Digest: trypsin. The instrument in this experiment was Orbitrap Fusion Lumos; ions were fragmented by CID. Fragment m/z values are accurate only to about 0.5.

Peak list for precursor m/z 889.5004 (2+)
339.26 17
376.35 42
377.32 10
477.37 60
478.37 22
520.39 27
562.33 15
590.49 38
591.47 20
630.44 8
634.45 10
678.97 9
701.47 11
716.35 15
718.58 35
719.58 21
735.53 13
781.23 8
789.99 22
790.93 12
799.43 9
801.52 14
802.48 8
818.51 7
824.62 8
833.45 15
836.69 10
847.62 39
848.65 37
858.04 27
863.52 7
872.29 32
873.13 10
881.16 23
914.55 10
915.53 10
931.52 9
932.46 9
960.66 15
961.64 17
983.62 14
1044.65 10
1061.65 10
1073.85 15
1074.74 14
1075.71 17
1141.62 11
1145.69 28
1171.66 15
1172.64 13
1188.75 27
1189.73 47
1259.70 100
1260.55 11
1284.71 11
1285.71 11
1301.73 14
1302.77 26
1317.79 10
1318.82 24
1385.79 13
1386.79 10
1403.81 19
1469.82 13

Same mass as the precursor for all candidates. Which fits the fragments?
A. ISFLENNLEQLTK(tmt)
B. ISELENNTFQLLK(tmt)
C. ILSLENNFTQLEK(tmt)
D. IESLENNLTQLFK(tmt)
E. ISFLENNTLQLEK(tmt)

A - ISFLENNLEQLTK(tmt). Compare the matched b and y ions: 14 for A, 2 for B, 4 for C, 2 for D and 9 for E.

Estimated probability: 99%
Ions assigned: y1 at 376.35; y1 iso1 at 377.32; y2 at 477.37; y2 iso1 at 478.37; a5 at 562.33; y3 at 590.49; y4 at 718.58; y4 iso1 at 719.58; b7-NH3 at 801.52; b7-NH3 iso1 at 802.48; b7 at 818.51; y5 at 847.62; b8-NH3 at 914.55; b8 at 931.52; y6 at 960.66; y7 at 1074.74; b10-NH3 at 1171.66; b10-NH3 iso1 at 1172.64; y8 at 1188.75; b11-NH3 at 1284.71; b11-NH3 iso1 at 1285.71; b11 at 1301.73; y9 at 1317.79; b12-NH3 at 1385.79; b12-NH3 iso1 at 1386.79